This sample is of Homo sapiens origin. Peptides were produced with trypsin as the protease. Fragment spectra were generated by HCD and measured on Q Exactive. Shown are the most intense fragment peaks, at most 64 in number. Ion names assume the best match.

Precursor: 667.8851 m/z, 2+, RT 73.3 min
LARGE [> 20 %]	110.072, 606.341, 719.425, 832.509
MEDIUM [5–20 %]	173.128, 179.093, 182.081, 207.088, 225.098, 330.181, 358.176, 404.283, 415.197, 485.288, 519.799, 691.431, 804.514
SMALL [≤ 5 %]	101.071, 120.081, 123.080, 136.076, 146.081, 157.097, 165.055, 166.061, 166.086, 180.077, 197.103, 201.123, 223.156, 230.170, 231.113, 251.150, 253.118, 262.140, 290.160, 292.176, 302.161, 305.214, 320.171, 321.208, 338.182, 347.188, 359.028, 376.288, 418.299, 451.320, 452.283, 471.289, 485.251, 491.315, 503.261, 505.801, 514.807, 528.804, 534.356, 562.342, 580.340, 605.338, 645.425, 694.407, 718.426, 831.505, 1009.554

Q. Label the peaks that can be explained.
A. {"110.07": "imm H", "120.08": "imm F", "166.09": "y1", "173.13": "int. SI-CO", "197.10": "int. HS-CO", "201.12": "int. SI", "207.09": "int. HS-H2O", "223.16": "int. LH-CO", "225.10": "int. HS", "251.15": "int. LH", "305.21": "cleaved tag", "320.17": "int. LHS-H2O", "338.18": "int. LHS", "376.29": "a1", "404.28": "b1", "485.25": "y4-H2O", "485.29": "b6^2", "491.32": "b2", "503.26": "y4", "519.80": "b7-H2O^2", "528.80": "b7^2", "606.34": "b3", "691.43": "a4", "719.43": "b4", "804.51": "a5", "832.51": "b5"}

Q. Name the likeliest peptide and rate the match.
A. [+304.2071]-VSDILHSIF
How sure: confident
Also possible: none

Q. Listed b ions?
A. b1, b2, b3, b4, b5, b6 and b7.